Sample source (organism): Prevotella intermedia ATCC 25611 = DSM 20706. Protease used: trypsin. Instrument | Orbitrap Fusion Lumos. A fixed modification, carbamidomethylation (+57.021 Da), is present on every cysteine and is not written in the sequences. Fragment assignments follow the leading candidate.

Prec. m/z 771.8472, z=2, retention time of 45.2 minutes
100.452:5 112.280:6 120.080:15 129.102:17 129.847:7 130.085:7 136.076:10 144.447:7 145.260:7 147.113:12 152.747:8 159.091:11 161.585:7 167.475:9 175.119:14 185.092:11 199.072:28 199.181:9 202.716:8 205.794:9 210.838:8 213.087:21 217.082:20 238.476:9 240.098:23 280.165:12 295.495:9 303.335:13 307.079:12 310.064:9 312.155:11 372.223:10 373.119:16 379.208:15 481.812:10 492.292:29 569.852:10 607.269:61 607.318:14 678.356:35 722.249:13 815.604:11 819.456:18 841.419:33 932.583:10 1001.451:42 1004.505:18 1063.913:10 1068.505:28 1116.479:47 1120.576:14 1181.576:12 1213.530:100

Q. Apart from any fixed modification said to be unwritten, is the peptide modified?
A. No, none.

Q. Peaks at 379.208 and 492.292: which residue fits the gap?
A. Peak-to-peak difference 113.084; matches leucine or isoleucine (L/I), residue mass 113.084.

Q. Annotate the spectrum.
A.
| m/z | ion |
|---|---|
| 175.119 | y1 +R |
| 379.208 | y3 +GF |
| 492.292 | y4 +L |
| 607.318 | y5 +D |
| 678.356 | y6 +A |
| 841.419 | y7 +Y |
| 1001.451 | y8 +C |
| 1116.479 | y9 +D |
| 1213.530 | y10 +P |
| 607.269 | y10++ |
| 217.082 | b2 +ES |
| 199.072 | b2-H2O |
| 312.155 | b3-H2O |
| 185.092 | internal PD-CO |
| 213.087 | internal PD |
| 373.119 | internal PDC |
| 722.249 | internal PDCYAD |
| 120.080 | imm. F |
| 136.076 | imm. Y |

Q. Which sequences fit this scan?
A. ESLPDCYADLGFR (99%)

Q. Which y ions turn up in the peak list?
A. y1, y3, y4, y5, y6, y7, y8, y9 and y10.